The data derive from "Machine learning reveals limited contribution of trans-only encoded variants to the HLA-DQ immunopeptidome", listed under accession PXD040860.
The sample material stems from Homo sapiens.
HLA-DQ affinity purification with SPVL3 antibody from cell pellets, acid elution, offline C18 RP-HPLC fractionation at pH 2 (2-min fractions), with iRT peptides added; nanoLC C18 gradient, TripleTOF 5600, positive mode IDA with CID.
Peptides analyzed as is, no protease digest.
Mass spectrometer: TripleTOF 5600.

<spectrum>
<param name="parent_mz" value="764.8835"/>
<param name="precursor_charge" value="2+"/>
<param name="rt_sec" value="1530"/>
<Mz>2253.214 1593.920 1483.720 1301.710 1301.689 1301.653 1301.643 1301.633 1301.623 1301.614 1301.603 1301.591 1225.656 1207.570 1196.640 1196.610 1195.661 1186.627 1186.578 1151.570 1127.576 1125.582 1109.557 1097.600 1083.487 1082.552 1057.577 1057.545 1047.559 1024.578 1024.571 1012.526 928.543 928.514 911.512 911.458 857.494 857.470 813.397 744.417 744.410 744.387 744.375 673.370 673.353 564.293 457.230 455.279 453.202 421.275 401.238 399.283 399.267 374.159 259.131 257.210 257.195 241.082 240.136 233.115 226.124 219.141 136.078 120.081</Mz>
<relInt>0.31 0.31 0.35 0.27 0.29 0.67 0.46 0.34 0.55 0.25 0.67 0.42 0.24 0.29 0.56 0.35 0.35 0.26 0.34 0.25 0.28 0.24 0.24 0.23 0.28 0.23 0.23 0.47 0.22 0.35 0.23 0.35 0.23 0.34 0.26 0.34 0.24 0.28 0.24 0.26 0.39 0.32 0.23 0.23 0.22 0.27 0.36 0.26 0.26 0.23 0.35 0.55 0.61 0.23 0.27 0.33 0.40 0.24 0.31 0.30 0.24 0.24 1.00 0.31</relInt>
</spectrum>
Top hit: NIDEEALARLAQEG
ID confidence: secure
Theoretical neutral mass: 1527.7529 Da
Precursor error: -0.3 ppm
Bond coverage: 10 of 13
Protein: Nicotinate phosphoribosyltransferase (NAPRT, Q6XQN6)
Location: 357-370
Measured neutral mass: 1527.752 Da
Residues the ladder does not order: N1-I2, Q12-G14
Interpreted peaks:
| m/z | ion |
|---|---|
| 673.370 | y6 |
| 744.410 | y7 |
| 857.494 | y8 |
| 928.514 | y9 |
| 1057.577 | y10 |
| 1186.627 | y11 |
| 1301.633 | y12 |
| 1012.526 | b9 |
| 1125.582 | b10 |
| 1196.640 | b11 |
| 911.512 | y9-17 |
| 1097.600 | a10 |